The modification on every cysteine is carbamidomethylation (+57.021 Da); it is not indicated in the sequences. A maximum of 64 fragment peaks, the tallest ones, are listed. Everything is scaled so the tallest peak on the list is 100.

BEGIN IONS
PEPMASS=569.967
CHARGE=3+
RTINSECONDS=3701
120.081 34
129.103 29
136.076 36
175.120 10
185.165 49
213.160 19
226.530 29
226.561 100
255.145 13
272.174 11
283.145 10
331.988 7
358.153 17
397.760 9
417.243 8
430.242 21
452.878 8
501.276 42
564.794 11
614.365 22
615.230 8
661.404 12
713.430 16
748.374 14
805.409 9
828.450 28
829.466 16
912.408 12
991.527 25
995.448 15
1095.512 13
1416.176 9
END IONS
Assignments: y1 +R at 175.12 | y2 +P at 272.17 | y4 +AS at 430.24 | y5 +A at 501.28 | y6 +I at 614.37 | y7 +V at 713.43 | y8 +D at 828.45 | y9 +Y at 991.53 | y10(2+) +H at 564.79 | y13(2+) +FYG at 748.37 | b2 +VL at 213.16 | b8 at 995.45 | y2-17 at 255.15 | a2 at 185.17 | internal-YGH at 358.15 | imm(F) at 120.08 | imm(Y) at 136.08
Rank 1: VLFYGHYDVIAASPR
Confidence: very strong
Formula: C81H118N20O21
Share of listed intensity explained: 58%
Bond coverage: 10 of 14
From protein: Peptidase M20 dimerisation domain-containing protein (FOMPIDRAFT_1165018, S8E1F0)
Observed mass: 1706.879 Da
Residues the ladder does not order: V1-L2, F3-G5, A12-S13

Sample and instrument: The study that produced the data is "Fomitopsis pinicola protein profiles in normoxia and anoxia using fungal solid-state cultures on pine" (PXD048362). Sample organism: Fomitopsis pinicola. The digestion used trypsin. Recorded on Orbitrap Exploris 480.